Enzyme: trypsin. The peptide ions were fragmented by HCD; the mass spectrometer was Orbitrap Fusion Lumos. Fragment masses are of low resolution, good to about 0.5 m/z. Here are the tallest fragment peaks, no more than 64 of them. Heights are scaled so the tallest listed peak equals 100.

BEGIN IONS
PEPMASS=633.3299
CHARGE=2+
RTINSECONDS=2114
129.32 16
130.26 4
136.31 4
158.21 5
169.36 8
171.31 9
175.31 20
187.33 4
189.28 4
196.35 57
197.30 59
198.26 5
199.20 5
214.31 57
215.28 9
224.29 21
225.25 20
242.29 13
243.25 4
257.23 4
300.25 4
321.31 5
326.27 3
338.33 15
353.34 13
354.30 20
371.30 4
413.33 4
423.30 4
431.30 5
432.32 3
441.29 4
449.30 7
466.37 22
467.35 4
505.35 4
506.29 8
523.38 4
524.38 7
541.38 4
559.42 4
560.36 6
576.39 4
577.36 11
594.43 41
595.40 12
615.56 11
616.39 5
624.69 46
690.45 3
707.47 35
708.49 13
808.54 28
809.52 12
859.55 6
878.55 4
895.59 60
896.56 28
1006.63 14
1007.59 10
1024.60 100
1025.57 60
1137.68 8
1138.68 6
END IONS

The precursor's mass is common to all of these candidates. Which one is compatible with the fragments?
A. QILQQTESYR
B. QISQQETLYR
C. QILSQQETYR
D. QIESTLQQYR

Option D, QIESTLQQYR. Match counts for b and y ions: 5 for A, 6 for B, 5 for C and 13 for D.

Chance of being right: 0.99
Fragment annotation: immonium Y 136.31 | y1-NH3 158.21 | y1 175.31 | a2 214.31 | b2-H2O 224.29 | b2 242.29 | y2-NH3 321.31 | y2 338.33 | b3-H2O 353.34 | b3-NH3 354.30 | b3 371.30 | b4-NH3 441.29 | y3-NH3 449.30 | y3 466.37 | y3 isotope 467.35 | b5-H2O 541.38 | b5 559.42 | y4-H2O 576.39 | y4-NH3 577.36 | y4 594.43 | y4 isotope 595.40 | prec-H2O++ 624.69 | y5-NH3 690.45 | y5 707.47 | y5 isotope 708.49 | y6 808.54 | y6 isotope 809.52 | y7-NH3 878.55 | y7 895.59 | y7 isotope 896.56 | y8-H2O 1006.63 | y8 1024.60 | y8 isotope 1025.57 | y9 1137.68 | y9 isotope 1138.68